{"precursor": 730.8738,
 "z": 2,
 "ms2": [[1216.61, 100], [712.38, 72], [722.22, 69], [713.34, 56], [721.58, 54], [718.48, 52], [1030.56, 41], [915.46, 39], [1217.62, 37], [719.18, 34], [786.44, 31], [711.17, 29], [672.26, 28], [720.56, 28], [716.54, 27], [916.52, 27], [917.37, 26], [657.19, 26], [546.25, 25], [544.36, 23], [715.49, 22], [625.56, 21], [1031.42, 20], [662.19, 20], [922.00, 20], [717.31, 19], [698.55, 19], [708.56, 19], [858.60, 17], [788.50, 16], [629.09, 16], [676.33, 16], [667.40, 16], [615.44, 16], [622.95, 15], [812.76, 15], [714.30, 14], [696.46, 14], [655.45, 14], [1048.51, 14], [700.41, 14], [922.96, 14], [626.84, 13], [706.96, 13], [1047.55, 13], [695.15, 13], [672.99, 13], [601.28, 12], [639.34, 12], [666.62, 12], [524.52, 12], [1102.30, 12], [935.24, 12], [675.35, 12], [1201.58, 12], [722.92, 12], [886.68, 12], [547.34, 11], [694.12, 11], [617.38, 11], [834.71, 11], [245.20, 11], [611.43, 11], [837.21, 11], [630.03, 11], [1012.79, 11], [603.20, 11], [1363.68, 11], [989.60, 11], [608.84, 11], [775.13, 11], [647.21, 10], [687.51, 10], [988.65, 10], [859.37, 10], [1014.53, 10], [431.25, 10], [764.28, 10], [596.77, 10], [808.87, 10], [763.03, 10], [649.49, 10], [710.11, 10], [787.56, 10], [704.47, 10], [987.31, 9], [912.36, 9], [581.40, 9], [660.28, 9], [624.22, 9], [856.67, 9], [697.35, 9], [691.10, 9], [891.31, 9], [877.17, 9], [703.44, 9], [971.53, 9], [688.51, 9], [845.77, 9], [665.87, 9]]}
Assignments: 245.20 is b2, 431.25 is b3, 544.36 is y5, 546.25 is b4, 547.34 is b4 isotope, 608.84 is y10++, 647.21 is a5, 657.19 is b5-H2O, 675.35 is b5, 722.22 is precursor-H2O++, 786.44 is y7, 787.56 is y7 isotope, 915.46 is y8, 916.52 is y8 isotope, 1030.56 is y9, 1201.58 is b10, 1216.61 is y10, 1217.62 is y10 isotope, 1363.68 is y11
Candidate: PFWDEEINAVIK
Conf.: 99%
Other contenders: -
Calculated mass: 1459.7347 Da | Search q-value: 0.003 | Taxon: Ceratopteris richardii | Observed mass: 1459.733 Da | Order taken from the database: E6-I7, N8-V10, I11-K12

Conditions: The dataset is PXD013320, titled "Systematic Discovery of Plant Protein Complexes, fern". The sample was sourced from Ceratopteris richardii. The protease used was trypsin. The mass spectrometer used for acquisition was Orbitrap Fusion. Fragment m/z values are accurate only to about 0.5.